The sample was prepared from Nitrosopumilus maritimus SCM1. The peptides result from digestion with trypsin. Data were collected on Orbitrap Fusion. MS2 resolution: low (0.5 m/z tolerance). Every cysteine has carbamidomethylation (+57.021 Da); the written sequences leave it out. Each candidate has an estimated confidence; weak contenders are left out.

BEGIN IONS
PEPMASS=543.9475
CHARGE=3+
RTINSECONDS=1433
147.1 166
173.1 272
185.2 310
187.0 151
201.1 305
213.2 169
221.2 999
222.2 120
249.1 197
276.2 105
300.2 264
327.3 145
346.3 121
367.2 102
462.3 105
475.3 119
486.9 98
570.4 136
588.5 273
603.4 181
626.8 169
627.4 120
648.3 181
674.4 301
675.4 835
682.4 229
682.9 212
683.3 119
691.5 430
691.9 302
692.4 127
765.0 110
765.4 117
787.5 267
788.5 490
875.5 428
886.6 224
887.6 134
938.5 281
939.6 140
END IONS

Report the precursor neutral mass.
1628.821 Da, i.e. (m/z − 1.00728) × 3.

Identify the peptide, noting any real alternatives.
TFENSIGHLNQLEK, probability 99%

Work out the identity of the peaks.
221.2: a2
691.5: y12(2+)
674.4: b6-H2O
938.5: y8
682.4: y12-H2O(2+)
886.6: b8
249.1: b2
626.8: y11(2+)
147.1: y1
939.6: y8 M+1
887.6: b8 M+1
765.0: y13(2+)
276.2: y2

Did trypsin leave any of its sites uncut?
Zero missed sites.

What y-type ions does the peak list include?
y1, y2, y8, y11, y12 and y13.

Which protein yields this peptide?
FAD-dependent pyridine nucleotide-disulphide oxidoreductase (Nmar_1785, A9A3Y1), residues 58 to 71.

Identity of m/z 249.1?
m/z 249.1, ion b2, the first 2 residues (TF), charge 1+.